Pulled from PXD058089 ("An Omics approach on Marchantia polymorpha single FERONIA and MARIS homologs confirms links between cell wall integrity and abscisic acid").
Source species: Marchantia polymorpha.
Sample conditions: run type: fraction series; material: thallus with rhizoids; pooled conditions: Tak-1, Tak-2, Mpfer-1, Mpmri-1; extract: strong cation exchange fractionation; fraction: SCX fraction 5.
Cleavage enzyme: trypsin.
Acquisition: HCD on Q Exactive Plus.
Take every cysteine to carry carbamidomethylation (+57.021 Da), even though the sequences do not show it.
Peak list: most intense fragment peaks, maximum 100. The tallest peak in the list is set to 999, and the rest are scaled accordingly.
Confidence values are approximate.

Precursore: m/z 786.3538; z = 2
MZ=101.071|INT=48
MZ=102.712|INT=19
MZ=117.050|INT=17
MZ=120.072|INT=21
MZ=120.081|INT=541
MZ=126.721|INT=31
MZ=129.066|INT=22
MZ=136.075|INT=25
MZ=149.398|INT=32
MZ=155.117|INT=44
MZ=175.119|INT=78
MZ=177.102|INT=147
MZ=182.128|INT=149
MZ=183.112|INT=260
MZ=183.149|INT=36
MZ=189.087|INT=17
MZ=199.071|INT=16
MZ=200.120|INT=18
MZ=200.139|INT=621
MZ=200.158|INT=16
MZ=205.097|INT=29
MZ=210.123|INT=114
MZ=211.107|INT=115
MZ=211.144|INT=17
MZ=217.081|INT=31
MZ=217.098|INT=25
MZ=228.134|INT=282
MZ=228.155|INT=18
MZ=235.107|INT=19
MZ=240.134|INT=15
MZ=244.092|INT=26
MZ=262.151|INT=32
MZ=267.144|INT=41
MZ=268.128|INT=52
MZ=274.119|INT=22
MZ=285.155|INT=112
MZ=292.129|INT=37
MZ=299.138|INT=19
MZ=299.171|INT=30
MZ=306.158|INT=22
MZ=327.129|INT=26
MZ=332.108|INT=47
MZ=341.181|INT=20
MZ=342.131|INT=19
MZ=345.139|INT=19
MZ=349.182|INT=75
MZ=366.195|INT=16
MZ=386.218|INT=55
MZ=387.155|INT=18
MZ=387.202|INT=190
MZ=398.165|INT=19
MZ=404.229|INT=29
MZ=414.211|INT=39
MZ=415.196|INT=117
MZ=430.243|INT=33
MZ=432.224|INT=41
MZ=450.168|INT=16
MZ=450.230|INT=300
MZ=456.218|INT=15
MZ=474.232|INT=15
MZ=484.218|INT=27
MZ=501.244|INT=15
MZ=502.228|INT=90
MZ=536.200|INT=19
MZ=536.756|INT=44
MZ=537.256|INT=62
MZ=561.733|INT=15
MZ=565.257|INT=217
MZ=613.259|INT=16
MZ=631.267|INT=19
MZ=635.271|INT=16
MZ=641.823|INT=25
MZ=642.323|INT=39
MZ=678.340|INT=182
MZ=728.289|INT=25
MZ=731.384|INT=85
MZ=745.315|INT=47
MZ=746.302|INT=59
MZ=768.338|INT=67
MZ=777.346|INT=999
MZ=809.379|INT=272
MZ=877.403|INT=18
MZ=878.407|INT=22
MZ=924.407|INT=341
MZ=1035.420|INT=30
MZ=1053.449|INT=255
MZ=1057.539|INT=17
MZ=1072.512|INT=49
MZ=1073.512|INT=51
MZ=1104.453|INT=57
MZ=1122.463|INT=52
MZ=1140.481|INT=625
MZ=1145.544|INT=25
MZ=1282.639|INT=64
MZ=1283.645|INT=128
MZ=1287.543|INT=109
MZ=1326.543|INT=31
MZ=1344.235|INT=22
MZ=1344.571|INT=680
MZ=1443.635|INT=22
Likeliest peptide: QVGFSEDMLDTSSR
Estimated confidence: secure
Calculated mass: 1570.6933 Da | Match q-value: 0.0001 | Organism: Marchantia polymorpha | Measured neutral mass: 1570.693 Da | Residues whose order the peaks leave open: none
Peak assignments: a1 = 101.071, imm(F) = 120.081, y1 = 175.119, int GF-CO = 177.102, int TS = 189.087, int SE-H2O = 199.071, a2 = 200.139, int GF = 205.097, b2-H2O = 210.123, b2-NH3 = 211.107, int SE = 217.081, int FS-H2O = 217.098, b2 = 228.134, int FS = 235.107, y2 = 262.151, b3-H2O = 267.144, b3-NH3 = 268.128, int GFS-H2O = 274.119, b3 = 285.155, int GFS = 292.129, int SED = 332.108, y3 = 349.182, a4 = 404.229, b4-H2O = 414.211, b4-NH3 = 415.196, b4 = 432.224, y4 = 450.230, b5-H2O = 501.244, b5-NH3 = 502.228, y5 = 565.257, b6-NH3 = 631.267, y11-H2O 2+ = 635.271, y6 = 678.340, b7-H2O = 745.315, b7-NH3 = 746.302, p-H2O 2+ = 777.346, y7 = 809.379, y8 = 924.407, y9 = 1053.449, y10 = 1140.481, y11 = 1287.543, y12 = 1344.571, y13 = 1443.635